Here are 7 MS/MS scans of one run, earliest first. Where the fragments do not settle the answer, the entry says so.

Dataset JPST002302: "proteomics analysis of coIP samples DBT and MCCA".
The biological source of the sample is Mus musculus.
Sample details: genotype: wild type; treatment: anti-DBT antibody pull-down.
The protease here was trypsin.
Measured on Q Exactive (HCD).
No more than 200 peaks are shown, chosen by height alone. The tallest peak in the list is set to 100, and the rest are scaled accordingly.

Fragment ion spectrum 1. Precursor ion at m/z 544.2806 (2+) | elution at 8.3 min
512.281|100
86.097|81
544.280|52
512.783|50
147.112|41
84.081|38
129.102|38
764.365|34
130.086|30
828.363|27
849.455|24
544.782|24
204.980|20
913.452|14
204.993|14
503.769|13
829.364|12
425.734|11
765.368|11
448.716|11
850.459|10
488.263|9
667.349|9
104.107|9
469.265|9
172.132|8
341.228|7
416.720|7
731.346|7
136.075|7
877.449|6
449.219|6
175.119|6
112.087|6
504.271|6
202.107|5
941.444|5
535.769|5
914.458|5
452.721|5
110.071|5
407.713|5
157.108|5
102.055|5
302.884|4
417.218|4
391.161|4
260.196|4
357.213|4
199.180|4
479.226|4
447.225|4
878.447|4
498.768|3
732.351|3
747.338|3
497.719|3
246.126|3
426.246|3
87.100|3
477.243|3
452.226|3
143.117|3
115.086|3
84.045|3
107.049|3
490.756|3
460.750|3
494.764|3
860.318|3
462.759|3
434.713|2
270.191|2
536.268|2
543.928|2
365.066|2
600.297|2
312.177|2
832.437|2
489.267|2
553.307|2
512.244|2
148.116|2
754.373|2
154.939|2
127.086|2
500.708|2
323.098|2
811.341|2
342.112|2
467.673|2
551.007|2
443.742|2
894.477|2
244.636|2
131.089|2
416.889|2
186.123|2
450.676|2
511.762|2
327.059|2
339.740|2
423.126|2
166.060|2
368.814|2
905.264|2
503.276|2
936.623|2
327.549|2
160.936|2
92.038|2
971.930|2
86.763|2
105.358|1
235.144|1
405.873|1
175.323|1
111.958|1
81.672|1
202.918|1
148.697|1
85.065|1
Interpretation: RLAM[Oxidation]ENN[Ammonia-loss]IK
ID confidence: 90%
Bonds covered: 6 of 8 | Order taken from the database: R1-L2, E5-N6
What each peak is: imm. E-H2O at 84.045 | imm. K-NH3 at 84.081 | imm. L/I at 86.097 | imm. L/I isotope at 87.100 | imm. E at 102.055 | imm. R-NH3 at 112.087 | y1-H2O at 129.102 | y1-NH3 at 130.086 | y1-NH3 isotope at 131.089 | y1 at 147.112 | y1 isotope at 148.116 | b4 2+ at 244.636 | y2 at 260.196 | b2 at 270.191 | b3 at 341.228 | y3 at 357.213 | b4 at 488.263 | b4 isotope at 489.267 | prec-CH4SO 2+ at 512.281 | prec-CH4SO 2+ isotope at 512.783 | prec-NH3 2+ at 535.769 | prec-NH3 2+ isotope at 536.268 | prec 2+ at 544.280 | prec 2+ isotope at 544.782 | b5-CH4SO at 553.307 | y5 at 600.297 | b6-CH4SO at 667.349 | b6 at 731.346 | b6 isotope at 732.351 | y6 at 747.338 | y7-CH4SO at 754.373 | b7-CH4SO at 764.365 | b7-CH4SO isotope at 765.368 | b7-NH3 at 811.341 | b7 at 828.363 | b7 isotope at 829.364 | b8-CH4SO at 877.449 | b8-CH4SO isotope at 878.447 | a8 at 913.452 | a8 isotope at 914.458 | b8 at 941.444

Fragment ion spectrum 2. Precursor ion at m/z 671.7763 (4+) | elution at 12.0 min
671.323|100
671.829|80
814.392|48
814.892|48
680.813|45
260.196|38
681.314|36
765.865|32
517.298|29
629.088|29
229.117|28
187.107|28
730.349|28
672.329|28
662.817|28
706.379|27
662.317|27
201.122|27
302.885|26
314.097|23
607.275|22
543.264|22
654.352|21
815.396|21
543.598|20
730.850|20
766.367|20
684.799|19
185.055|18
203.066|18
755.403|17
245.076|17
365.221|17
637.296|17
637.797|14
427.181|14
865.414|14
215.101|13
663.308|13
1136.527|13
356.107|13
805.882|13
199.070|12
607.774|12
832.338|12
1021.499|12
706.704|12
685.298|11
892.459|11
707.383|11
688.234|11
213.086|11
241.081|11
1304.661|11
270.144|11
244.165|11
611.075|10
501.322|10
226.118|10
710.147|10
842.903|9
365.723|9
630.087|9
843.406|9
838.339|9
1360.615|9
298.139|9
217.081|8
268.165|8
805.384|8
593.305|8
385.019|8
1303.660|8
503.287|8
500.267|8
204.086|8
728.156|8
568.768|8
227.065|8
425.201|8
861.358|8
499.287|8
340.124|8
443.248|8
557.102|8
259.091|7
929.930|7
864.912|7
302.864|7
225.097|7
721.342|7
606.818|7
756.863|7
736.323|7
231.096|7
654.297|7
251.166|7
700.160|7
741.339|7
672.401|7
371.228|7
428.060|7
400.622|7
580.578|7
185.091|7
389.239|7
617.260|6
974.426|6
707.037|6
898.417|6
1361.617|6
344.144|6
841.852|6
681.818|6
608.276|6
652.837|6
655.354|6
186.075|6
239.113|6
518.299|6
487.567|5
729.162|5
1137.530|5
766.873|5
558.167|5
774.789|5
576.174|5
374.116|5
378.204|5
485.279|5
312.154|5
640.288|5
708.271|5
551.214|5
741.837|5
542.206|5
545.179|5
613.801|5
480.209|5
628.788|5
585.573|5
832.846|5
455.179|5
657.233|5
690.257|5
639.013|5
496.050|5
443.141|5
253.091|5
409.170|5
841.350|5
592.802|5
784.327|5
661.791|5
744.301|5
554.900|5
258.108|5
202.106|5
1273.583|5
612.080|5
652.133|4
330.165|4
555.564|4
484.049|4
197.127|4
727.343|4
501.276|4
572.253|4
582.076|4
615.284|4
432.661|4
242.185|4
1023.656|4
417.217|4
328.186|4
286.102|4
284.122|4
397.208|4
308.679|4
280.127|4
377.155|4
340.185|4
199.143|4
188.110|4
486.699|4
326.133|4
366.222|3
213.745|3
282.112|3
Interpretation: DSEEDVVETPAVSHDEHTHQEIK, carrying an iron(III) ion in place of three protons (+52.911 Da) at an undetermined site
ID confidence: 90%
What each peak is: b2-H2O at 185.055 | int. VS at 187.107 | int. VS isotope at 188.110 | int. VV at 199.143 | int. VE-CO at 201.122 | b2 at 203.066 | int. ET-H2O at 213.086 | int. DV at 215.101 | int. ED-CO at 217.081 | int. SH at 225.097 | int. ED-H2O at 227.065 | int. VE at 229.117 | int. ET at 231.096 | int. HT at 239.113 | y2-H2O at 242.185 | int. ED at 245.076 | int. HD at 253.091 | int. QE at 258.108 | y2 at 260.196 | int. PAV at 268.165 | int. TPA at 270.144 | int. VET-H2O at 312.154 | int. EDV-H2O at 326.133 | int. VVE at 328.186 | int. VET at 330.165 | int. SHD at 340.124 | int. EDV at 344.144 | y3-H2O at 371.228 | y6 2+ at 378.204 | b3 at 385.019 | y3 at 389.239 | y10 3+ at 425.201 | b4-H2O at 496.050 | y4-H2O at 499.287 | y4-NH3 at 500.267 | y4 at 517.298 | y4 isotope at 518.299 | y14 3+ at 543.264 | y14 3+ isotope at 543.598 | y9 2+ at 568.768 | b5-H2O at 611.075 | b5-H2O isotope at 612.080 | y10-NH3 2+ at 628.788 | b5 at 629.088 | b5 isotope at 630.087 | y10 2+ at 637.296 | y10 2+ isotope at 637.797 | y5 at 654.352 | y5 isotope at 655.354 | y11 2+ at 680.813 | y11 2+ isotope at 681.314 | y11 2+ 2nd isotope at 681.818 | a6 at 700.160 | b6-H2O at 710.147 | y12-H2O 2+ at 721.342 | b6 at 728.156 | b6 isotope at 729.162 | y12 2+ at 730.349 | y12 2+ isotope at 730.850 | y6 at 755.403 | y13-H2O 2+ at 756.863 | y13 2+ at 765.865 | y13 2+ isotope at 766.367 | y13 2+ 2nd isotope at 766.873 | b14 2+ at 774.789 | y14-H2O 2+ at 805.384 | y14-NH3 2+ at 805.882 | y14 2+ at 814.392 | y14 2+ isotope at 814.892 | y14 2+ 2nd isotope at 815.396 | y15 2+ at 864.912 | y15 2+ isotope at 865.414 | y7 at 892.459 | y8 at 1021.499 | y9 at 1136.527 | y9 isotope at 1137.530 | y10 at 1273.583 | y11 at 1360.615 | y11 isotope at 1361.617

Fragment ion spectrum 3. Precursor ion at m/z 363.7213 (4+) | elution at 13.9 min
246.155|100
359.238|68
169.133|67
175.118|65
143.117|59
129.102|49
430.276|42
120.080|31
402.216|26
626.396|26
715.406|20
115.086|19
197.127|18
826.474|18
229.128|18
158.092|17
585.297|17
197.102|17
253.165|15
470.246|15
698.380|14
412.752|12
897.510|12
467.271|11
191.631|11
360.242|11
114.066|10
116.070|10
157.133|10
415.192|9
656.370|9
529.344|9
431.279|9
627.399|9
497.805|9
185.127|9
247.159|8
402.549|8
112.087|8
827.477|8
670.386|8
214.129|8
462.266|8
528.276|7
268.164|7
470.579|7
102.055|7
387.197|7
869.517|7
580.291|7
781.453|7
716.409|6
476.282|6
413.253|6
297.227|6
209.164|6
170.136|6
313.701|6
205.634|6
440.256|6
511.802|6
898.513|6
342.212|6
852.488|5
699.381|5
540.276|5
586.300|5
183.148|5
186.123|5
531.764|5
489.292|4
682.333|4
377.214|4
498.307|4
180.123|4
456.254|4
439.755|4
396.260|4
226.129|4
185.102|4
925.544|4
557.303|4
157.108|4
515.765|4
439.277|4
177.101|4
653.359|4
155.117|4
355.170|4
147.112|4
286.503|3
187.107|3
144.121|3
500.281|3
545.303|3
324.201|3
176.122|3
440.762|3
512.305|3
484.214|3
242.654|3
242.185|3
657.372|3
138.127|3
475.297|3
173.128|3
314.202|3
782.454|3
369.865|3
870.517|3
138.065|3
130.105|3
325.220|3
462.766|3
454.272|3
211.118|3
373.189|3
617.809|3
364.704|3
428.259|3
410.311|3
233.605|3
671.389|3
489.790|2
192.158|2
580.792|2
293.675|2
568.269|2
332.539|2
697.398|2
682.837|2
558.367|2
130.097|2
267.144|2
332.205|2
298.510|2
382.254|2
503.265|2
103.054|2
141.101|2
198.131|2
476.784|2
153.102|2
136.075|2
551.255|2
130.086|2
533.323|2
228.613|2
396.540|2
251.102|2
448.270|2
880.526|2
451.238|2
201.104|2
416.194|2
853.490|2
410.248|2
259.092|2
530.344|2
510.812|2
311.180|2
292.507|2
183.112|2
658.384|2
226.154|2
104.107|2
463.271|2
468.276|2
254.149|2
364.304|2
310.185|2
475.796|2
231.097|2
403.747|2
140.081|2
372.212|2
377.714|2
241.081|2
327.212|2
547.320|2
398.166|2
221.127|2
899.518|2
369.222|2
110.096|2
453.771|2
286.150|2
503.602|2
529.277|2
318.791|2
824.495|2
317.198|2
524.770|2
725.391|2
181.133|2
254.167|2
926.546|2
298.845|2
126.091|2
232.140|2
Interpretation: [Carbamidomethyl]-LREELKPVALAR
ID confidence: 50%
Also possible: LRE[Carbamidomethyl]ELKPVALAR (20%)
Too few site-determining ions to place the modification firmly.
What each peak is under the best match: imm. E at 102.055 | imm. R-NH3 at 112.087 | a1 at 143.117 | a1 isotope at 144.121 | y1-H2O at 157.108 | int. AL-CO at 157.133 | y1-NH3 at 158.092 | int. PV-CO at 169.133 | int. PV-CO isotope at 170.136 | y1 at 175.118 | y1 isotope at 176.122 | y3 2+ at 180.123 | int. AL at 185.127 | int. PV at 197.127 | int. PV isotope at 198.131 | int. KP at 226.154 | y2-NH3 at 229.128 | int. EE-CO at 231.097 | int. EE-H2O at 241.081 | int. LK at 242.185 | y2 at 246.155 | y2 isotope at 247.159 | int. EE at 259.092 | int. PVA at 268.164 | int. RE at 286.150 | b2-NH3 at 310.185 | y6 2+ at 313.701 | y6 2+ isotope at 314.202 | int. KPV at 325.220 | b2 at 327.212 | y3-NH3 at 342.212 | y3 at 359.238 | y3 isotope at 360.242 | int. KPVA at 396.260 | int. REE at 415.192 | int. REE isotope at 416.194 | a3 at 428.259 | y4 at 430.276 | y4 isotope at 431.279 | b3 at 456.254 | b7 2+ at 462.266 | b7 2+ isotope at 462.766 | b7 2+ 2nd isotope at 463.271 | int. ELKP at 468.276 | b8 2+ at 511.802 | b8 2+ isotope at 512.305 | int. REEL at 528.276 | int. REEL isotope at 529.277 | y5 at 529.344 | y5 isotope at 530.344 | b9 2+ at 547.320 | a4 at 557.303 | b4-NH3 at 568.269 | b4 at 585.297 | b4 isotope at 586.300 | y6 at 626.396 | y6 isotope at 627.399 | a5 at 670.386 | a5 isotope at 671.389 | b5 at 698.380 | b5 isotope at 699.381 | b6 at 826.474 | b6 isotope at 827.477

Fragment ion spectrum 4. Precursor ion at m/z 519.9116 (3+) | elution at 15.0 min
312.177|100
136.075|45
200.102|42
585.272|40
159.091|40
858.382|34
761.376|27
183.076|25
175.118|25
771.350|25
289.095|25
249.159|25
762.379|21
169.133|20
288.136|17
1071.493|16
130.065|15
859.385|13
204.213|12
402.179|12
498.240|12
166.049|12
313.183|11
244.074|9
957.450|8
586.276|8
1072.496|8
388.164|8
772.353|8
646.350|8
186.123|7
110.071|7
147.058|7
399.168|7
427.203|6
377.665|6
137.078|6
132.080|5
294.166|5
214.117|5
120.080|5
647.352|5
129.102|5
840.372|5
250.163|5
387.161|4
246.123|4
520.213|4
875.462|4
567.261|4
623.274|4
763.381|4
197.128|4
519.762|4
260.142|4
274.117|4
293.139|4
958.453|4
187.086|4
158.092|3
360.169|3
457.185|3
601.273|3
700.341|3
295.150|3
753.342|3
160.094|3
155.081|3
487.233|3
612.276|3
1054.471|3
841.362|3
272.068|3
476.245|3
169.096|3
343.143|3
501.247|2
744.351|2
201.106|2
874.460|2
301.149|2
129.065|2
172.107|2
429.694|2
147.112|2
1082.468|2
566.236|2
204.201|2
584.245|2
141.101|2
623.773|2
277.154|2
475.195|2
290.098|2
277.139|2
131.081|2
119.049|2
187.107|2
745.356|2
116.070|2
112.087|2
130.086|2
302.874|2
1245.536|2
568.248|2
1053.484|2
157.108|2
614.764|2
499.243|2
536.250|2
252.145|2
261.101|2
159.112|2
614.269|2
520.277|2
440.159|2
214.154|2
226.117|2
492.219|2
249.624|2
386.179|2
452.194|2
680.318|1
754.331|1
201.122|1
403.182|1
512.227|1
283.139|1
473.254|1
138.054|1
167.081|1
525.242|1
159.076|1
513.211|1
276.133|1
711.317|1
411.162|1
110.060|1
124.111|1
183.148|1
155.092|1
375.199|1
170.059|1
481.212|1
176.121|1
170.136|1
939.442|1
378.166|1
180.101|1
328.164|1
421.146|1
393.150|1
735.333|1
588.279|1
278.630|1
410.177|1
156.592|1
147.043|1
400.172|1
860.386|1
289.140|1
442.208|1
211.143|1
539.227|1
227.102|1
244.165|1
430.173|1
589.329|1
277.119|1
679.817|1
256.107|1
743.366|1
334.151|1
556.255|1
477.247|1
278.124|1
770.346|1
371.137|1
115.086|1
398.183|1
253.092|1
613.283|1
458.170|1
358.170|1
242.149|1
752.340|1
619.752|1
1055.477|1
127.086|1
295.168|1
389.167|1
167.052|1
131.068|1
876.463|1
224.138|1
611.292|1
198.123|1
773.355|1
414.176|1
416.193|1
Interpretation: unidentified

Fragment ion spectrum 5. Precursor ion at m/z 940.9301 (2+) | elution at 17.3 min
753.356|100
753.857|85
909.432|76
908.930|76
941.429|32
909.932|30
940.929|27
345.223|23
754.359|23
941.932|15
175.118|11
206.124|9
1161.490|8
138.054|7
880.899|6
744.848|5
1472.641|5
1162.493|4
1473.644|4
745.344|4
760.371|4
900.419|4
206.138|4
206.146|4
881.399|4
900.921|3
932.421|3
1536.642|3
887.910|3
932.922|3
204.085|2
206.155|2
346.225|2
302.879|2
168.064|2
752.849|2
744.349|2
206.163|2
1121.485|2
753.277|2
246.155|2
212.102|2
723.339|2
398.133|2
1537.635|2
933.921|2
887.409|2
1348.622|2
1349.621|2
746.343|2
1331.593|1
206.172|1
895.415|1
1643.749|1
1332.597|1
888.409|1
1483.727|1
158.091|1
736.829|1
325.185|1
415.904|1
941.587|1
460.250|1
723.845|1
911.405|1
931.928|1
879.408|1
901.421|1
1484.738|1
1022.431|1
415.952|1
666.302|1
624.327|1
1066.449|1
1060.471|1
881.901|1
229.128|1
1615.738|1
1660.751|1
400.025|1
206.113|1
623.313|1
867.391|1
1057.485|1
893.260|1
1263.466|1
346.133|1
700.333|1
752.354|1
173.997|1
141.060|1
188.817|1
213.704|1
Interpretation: IM[Oxidation]DPNIVGNEHYDVAR, carrying a sodium ion in place of a proton (+21.982 Da) at an undetermined site
ID confidence: 40%
What each peak is: y1-NH3 at 158.091 | y1 at 175.118 | y2-NH3 at 229.128 | y2 at 246.155 | y3 at 345.223 | y3 isotope at 346.225 | b3 at 398.133 | y4 at 460.250 | y5 at 623.313 | y6 at 760.371 | prec-CH4SO 2+ at 908.930 | prec-CH4SO 2+ isotope at 909.432 | prec-CH4SO 2+ 2nd isotope at 909.932 | prec-H2O 2+ at 931.928 | prec-NH3 2+ at 932.421 | prec-NH3 2+ isotope at 932.922 | prec 2+ at 940.929 | prec 2+ isotope at 941.429 | prec 2+ 2nd isotope at 941.932 | b10-CH4SO at 1057.485 | y9 at 1060.471 | b10 at 1121.485 | b13-CH4SO at 1472.641 | b13-CH4SO isotope at 1473.644 | y13 at 1483.727 | y13 isotope at 1484.738 | b13 at 1536.642 | b13 isotope at 1537.635

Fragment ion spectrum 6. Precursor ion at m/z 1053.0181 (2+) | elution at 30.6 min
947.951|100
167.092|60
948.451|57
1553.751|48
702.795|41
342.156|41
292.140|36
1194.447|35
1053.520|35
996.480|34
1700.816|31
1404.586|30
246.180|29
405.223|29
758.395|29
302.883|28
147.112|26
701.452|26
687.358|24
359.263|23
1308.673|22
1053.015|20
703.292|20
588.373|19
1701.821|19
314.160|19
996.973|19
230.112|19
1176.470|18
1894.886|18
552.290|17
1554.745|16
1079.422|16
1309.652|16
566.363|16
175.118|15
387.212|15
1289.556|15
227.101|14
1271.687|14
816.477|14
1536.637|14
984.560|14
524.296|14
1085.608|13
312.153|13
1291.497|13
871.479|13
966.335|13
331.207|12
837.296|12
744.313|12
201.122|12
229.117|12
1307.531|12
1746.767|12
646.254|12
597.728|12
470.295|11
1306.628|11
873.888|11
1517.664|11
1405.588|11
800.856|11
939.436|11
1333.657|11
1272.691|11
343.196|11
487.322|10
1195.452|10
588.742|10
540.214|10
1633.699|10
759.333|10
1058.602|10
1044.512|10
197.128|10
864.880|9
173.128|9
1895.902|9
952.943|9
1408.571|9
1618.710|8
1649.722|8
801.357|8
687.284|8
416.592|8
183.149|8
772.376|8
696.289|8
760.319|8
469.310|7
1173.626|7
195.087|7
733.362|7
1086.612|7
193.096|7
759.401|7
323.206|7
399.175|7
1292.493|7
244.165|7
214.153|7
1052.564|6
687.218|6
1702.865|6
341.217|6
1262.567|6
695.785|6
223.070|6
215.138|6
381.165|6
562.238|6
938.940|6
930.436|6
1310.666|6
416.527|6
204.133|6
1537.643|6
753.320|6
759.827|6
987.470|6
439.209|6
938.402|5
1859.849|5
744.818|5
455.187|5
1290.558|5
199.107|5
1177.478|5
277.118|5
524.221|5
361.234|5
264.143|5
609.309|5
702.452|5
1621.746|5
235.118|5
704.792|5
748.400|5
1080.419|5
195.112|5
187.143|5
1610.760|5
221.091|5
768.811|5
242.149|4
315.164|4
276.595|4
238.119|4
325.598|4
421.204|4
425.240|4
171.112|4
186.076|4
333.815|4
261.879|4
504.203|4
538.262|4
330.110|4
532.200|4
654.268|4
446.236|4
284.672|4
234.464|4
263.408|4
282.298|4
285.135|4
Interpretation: no peptide assigned

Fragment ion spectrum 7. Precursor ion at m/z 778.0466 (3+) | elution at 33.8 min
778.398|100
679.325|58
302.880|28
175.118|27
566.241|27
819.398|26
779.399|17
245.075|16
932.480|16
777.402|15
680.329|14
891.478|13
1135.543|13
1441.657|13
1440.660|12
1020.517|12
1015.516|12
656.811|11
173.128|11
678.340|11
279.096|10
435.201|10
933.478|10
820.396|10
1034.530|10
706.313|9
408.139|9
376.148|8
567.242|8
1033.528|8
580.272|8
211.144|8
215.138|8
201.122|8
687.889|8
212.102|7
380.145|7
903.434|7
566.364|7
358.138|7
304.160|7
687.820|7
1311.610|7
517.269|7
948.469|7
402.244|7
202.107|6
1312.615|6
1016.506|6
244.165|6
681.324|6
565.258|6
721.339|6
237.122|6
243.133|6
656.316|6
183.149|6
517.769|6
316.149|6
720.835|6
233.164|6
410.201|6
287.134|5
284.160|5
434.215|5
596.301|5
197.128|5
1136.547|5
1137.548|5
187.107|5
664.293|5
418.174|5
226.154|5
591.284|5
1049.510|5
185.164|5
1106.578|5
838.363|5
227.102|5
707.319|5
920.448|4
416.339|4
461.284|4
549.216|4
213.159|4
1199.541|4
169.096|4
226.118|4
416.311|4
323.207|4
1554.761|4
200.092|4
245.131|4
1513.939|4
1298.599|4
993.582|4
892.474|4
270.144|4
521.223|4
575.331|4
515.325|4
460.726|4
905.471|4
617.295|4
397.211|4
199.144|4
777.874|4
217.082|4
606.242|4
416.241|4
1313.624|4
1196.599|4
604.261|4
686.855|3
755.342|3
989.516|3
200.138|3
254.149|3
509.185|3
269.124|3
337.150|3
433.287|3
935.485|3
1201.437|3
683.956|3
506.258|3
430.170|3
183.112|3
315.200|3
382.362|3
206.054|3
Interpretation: IPIHNEDITYDELVLMMQ[Deamidated]R via the M+1 peak
ID confidence: 90%
Bonds covered: 14 of 18 | Order taken from the database: I1-P2, I3-H4, E6-D7, L13-V14
What each peak is: y1 at 175.118 | a2 at 183.149 | int. LV-CO at 185.164 | int. IT-H2O at 197.128 | b2 at 211.144 | int. LV at 213.159 | int. IT at 215.138 | int. ED-CO at 217.082 | int. EL at 243.133 | int. ED at 245.075 | int. LM at 245.131 | int. YD at 279.096 | y2-NH3 at 287.134 | y2 at 304.160 | int. TYD at 380.145 | int. YDE at 408.139 | b7 2+ at 410.201 | y3-NH3 at 418.174 | y3 at 435.201 | b4 at 461.284 | int. TYDE at 509.185 | b9 2+ at 517.269 | b9 2+ isotope at 517.769 | int. YDEL at 521.223 | y4-NH3 at 549.216 | y4 at 566.241 | y4 isotope at 567.242 | b5 at 575.331 | int. PIHNE at 591.284 | b11 2+ at 656.316 | y5 at 679.325 | y5 isotope at 680.329 | int. PIHNED at 706.313 | int. PIHNED isotope at 707.319 | b12 2+ at 720.835 | b12 2+ isotope at 721.339 | b7 at 819.398 | b7 isotope at 820.396 | y7 at 891.478 | y7 isotope at 892.474 | b8 at 932.480 | b8 isotope at 933.478 | b9-H2O at 1015.516 | b9-NH3 at 1016.506 | y8 at 1020.517 | b9 at 1033.528 | b9 isotope at 1034.530 | y9 at 1135.543 | y9 isotope at 1136.547 | y9 2nd isotope at 1137.548 | b10 at 1196.599 | y10 at 1298.599 | b11 at 1311.610 | b11 isotope at 1312.615 | b11 2nd isotope at 1313.624 | b12 at 1440.660 | b12 isotope at 1441.657